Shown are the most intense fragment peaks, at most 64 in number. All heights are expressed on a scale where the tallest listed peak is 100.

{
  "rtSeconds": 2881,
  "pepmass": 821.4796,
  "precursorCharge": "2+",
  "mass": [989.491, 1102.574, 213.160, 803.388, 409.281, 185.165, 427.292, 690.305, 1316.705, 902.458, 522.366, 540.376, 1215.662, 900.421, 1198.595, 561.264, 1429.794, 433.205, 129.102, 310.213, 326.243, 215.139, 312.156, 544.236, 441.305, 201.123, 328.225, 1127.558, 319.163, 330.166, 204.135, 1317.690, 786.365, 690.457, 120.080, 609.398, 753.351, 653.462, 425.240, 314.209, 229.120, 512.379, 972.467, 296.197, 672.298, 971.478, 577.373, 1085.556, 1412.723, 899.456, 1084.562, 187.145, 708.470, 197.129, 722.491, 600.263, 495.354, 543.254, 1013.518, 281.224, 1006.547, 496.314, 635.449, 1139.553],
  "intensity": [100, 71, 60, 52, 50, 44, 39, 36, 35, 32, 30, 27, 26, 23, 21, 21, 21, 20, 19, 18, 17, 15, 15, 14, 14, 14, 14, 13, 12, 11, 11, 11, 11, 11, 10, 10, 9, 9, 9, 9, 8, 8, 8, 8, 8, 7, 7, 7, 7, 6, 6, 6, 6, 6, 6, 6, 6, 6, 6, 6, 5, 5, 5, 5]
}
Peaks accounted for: 204.135 (y2 +GK), 319.163 (y3 +N[Deamidated]), 433.205 (y4 +N), 561.264 (y5 +Q), 690.305 (y6 +E), 803.388 (y7 +L), 902.458 (y8 +V), 989.491 (y9 +S), 1102.574 (y10 +L), 1215.662 (y11 +L), 1316.705 (y12 +T), 1429.794 (y13 +I), 213.160 (b2 +IV), 326.243 (b3 +I), 427.292 (b4 +T), 540.376 (b5 +L), 653.462 (b6 +L), 129.102 (y1-H2O), 544.236 (y5-NH3), 672.298 (y6-H2O), 786.365 (y7-NH3), 971.478 (y9-H2O), 972.467 (y9-NH3), 1084.562 (y10-H2O), 1085.556 (y10-NH3), 409.281 (b4-H2O), 522.366 (b5-H2O), 635.449 (b6-H2O), 185.165 (a2), 512.379 (a5), 187.145 (int(IT-CO)), 197.129 (int(IT-H2O)), 201.123 (int(LS)), 215.139 (int(IT)), 296.197 (int(VIT-H2O)), 310.213 (int(ITL-H2O)), 314.209 (int(VIT)), 328.225 (int(ITL)), 441.305 (int(ITLL))
Putative IDs: {"IVITLLSVLEQNN[Deamidated]GK": "confident"}
Molecular formula: C73H128N18O24 | Calculated mass: 1640.9349 Da | Backbone bonds with an ion: 12 of 14 | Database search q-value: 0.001 | Source protein: acetyl-CoA C-acetyltransferase (Celly_2417, F0RHG8) | Protein positions: 356-370 | Taxon: Cellulophaga lytica | Neutral mass: 1640.945 Da

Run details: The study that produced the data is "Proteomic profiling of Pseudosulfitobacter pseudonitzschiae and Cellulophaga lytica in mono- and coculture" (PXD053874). Organisms in this study: Cellulophaga lytica and Pseudosulfitobacter pseudonitzschiae. Proteins were cut into peptides with trypsin. MS2 spectra: HCD, acquired on Orbitrap Exploris 480.